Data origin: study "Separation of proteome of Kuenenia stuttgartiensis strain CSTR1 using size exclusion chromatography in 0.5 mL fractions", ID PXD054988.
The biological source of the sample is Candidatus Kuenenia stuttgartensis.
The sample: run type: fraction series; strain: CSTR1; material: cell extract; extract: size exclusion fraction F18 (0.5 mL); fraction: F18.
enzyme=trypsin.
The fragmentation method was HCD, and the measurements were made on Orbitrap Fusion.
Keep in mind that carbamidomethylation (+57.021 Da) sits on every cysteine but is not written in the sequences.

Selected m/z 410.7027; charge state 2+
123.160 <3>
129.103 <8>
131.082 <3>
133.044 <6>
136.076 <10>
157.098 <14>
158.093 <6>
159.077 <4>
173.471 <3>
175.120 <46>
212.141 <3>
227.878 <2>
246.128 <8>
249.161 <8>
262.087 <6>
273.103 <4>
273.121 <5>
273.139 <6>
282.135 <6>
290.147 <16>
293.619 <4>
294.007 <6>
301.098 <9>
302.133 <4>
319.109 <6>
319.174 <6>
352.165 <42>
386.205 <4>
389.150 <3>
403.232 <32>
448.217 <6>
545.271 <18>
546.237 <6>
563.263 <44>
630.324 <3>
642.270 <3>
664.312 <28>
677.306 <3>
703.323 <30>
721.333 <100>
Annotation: 721.333 = y6, 175.120 = y1, 563.263 = y4, 352.165 = y6-H2O++, 403.232 = y3, 703.323 = y6-H2O, 664.312 = y5, 290.147 = y2, 157.098 = b2, 301.098 = internal-GTC-H2O, 129.103 = a2, 319.109 = internal-GTC, 262.087 = internal-TC, 133.044 = imm(C(cam)), 546.237 = y4-NH3, 158.093 = y1-NH3, 282.135 = y4++, 273.121 = y2-NH3, 159.077 = internal-GT, 386.205 = y3-NH3, 131.082 = internal-GT-CO, 389.150 = internal-CID
Top candidate: VGTCIDR - 0.99
Formula: C32H57N11O12S | Monoisotopic mass: 819.3909 Da | Precursor mass error: -0.0 ppm | Backbone bonds with an ion: 6 of 6 | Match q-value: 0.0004 | Species: Kuenenia stuttgartiensis | Precursor neutral mass: 819.391 Da